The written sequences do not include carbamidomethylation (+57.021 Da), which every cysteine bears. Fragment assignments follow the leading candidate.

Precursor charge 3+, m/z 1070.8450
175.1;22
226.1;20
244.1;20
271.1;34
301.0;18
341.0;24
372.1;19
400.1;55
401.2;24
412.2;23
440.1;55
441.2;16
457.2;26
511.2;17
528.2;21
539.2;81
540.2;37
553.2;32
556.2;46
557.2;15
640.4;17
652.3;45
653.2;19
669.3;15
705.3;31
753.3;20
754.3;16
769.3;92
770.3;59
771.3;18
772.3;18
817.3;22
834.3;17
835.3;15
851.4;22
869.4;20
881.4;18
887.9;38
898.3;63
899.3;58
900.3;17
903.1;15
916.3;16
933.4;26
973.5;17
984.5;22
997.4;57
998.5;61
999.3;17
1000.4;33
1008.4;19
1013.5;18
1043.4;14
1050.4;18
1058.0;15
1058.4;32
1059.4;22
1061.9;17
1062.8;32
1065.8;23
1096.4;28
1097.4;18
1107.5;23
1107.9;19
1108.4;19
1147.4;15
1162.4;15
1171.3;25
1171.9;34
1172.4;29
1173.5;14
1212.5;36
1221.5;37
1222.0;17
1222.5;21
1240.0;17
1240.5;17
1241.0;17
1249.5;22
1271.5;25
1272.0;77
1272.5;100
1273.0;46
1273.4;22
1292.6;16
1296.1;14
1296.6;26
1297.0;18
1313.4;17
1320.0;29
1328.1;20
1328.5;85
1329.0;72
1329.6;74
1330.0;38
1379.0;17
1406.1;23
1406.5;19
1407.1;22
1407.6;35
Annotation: 175.1 is y1 +R | 769.3 is y6 | 898.3 is y7 +E | 997.4 is y8 +V | 1096.4 is y9 +V | 1171.9 is y20²⁺ | 1272.0 is y22²⁺ +TV | 1328.5 is y23²⁺ +I | 1406.1 is y25²⁺ +GV | 271.1 is b3 +VGN | 400.1 is b4 +E | 457.2 is b5 +G | 556.2 is b6 +V | 669.3 is b7 +I | 869.4 is b9 +TV | 998.5 is b10 +E | 1000.4 is b19²⁺ | 1058.4 is b20²⁺ +D | 440.1 is b5-NH3 | 539.2 is b6-NH3 | 652.3 is b7-NH3 | 753.3 is b8-NH3 | 851.4 is b9-H2O | 1241.0 is b24-H2O²⁺ | 372.1 is a4 | 528.2 is a6 | 1107.5 is b21²⁺ or y19²⁺ | 1221.5 is b23²⁺ or y21²⁺ | 441.2 is b5-NH3 13C | 540.2 is b6-NH3 13C | 557.2 is b6 13C | 653.2 is b7-NH3 13C | 770.3 is y6 13C | 999.3 is b10 13C | 1097.4 is y9 13C
Peptide: VGNEGVITVEENKGLETETDVVEGM(+15.99)QFDR [99%]
PTMs: oxidation on M25
Monoisotopic mass: 3209.5034 Da
Intensity explained: 45%
Cleavages seen: 13 of 28
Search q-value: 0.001
Order not shown by the fragments: V1-N3, T8-V9, E11-T19, G24-D28

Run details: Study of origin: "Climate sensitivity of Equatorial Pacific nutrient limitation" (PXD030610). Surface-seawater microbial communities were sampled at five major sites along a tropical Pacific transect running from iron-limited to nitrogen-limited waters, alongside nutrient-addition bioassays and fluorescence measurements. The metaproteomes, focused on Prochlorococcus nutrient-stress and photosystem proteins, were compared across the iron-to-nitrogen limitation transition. Sample details: organism: marine plankton community; material: filtered near-surface seawater particles. The sample was digested using trypsin. Source instrument: Orbitrap Fusion. The fragment scans are low resolution (about ±0.5 m/z).